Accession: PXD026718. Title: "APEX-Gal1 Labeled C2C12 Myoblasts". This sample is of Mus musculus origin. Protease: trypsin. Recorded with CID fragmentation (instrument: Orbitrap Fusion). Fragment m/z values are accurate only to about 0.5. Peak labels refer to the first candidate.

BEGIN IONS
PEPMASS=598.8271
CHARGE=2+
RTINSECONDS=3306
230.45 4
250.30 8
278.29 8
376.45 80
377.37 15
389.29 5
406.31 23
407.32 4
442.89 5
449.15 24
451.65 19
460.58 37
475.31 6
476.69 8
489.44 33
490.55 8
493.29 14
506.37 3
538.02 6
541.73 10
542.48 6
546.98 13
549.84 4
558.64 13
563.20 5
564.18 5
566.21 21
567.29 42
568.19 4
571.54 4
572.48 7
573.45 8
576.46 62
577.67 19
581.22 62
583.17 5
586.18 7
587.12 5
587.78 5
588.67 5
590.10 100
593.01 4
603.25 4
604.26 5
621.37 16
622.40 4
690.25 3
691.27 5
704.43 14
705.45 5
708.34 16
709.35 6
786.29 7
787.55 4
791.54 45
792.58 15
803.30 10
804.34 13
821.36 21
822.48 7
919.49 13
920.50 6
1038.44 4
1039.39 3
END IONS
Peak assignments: 250.30 a2, 278.29 b2, 376.45 y1, 377.37 y1 13C, 389.29 b3-NH3, 406.31 b3, 407.32 b3 13C, 460.58 y6++, 475.31 b4-H2O, 489.44 y2, 490.55 y2 13C, 493.29 b4, 576.46 y3, 590.10 precursor-H2O++, 603.25 b5-H2O, 604.26 b5-NH3, 621.37 b5, 622.40 b5 13C, 691.27 b6-NH3, 704.43 y4, 705.45 y4 13C, 708.34 b6, 709.35 b6 13C, 791.54 y5, 792.58 y5 13C, 804.34 b7-NH3, 821.36 b7, 822.48 b7 13C, 919.49 y6, 920.50 y6 13C
Ranked matches:
  NYQSQSLK[+229.1629] - confident
Theoretical neutral mass: 1195.6400 Da
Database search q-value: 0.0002
Source protein: Toll-like receptor 2 (Tlr2, Q9QUN7)
Species: Mus musculus
Measured neutral mass: 1195.640 Da
Residues whose order the peaks leave open: N1-Y2